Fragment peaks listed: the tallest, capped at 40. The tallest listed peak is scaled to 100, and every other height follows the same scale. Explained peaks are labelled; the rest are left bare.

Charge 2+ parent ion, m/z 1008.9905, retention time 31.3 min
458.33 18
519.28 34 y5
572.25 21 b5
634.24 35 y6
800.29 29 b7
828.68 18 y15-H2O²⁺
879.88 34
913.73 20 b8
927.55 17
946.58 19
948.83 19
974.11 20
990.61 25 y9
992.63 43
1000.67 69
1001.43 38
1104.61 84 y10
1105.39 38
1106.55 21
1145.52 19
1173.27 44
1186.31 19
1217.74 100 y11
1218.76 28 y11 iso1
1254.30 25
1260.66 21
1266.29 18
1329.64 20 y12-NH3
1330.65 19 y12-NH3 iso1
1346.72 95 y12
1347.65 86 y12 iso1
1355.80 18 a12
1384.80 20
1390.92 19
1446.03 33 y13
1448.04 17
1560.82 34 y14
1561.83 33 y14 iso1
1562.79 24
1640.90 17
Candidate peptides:
#1 TQNIDVEINDQIDSAVDK	probable, 90%
PTMs: none
Molecular formula: C83H137N23O35
Theoretical neutral mass: 2015.9647 Da
Error: +0.8 ppm
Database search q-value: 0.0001
Measured neutral mass: 2015.966 Da
Order not shown by the fragments: T1-I4, D10-I12, S14-K18

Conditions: The specimen is from Eubacterium limosum. Sample details: strain: ATCC 8486; genome: CP019962.1; material: cells; treatment: gamma-butyrobetaine as growth substrate; dose: 50 mM; medium: defined anaerobic low salt medium. Digestion: trypsin. The data come from Orbitrap Fusion. Fragment m/z values are accurate only to about 0.5.